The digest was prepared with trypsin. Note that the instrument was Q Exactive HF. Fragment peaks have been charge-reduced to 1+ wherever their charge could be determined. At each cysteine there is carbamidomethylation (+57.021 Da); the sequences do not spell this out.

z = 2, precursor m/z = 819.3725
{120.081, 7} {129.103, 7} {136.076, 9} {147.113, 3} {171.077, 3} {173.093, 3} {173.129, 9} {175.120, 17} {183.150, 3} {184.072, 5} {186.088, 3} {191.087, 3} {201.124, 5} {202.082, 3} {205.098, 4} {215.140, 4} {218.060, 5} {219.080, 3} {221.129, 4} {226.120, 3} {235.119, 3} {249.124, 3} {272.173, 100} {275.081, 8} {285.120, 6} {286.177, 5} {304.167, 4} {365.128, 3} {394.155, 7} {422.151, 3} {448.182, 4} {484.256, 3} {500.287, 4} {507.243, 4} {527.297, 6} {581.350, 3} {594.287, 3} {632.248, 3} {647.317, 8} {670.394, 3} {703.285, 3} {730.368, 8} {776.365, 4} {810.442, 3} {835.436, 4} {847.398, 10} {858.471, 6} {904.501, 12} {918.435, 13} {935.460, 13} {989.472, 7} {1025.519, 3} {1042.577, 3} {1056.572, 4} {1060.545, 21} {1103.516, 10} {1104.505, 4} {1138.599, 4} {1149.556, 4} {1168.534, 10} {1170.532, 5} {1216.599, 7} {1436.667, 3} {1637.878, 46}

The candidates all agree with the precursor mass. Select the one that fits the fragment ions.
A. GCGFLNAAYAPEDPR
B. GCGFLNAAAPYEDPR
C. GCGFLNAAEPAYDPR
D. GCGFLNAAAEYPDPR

The answer is D, GCGFLNAAAEYPDPR. Matched b and y ions stand at 10 for A, 11 for B, 10 for C and 13 for D.

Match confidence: confident, 99%
Fragment assignments: 120.081 is Imm-F; 136.076 is Imm-Y; 175.120 is y1; 186.088 is NA internal; 205.098 is GF internal; 218.060 is b2; 272.173 is y2; 275.081 is b3; 365.128 is CGF internal; 394.155 is a4; 422.151 is b4; 484.256 is y4; 632.248 is b6-NH3; 647.317 is y5; 703.285 is b7-NH3; 776.365 is y6; 847.398 is y7; 918.435 is y8; 989.472 is y9; 1103.516 is y10; 1216.599 is y11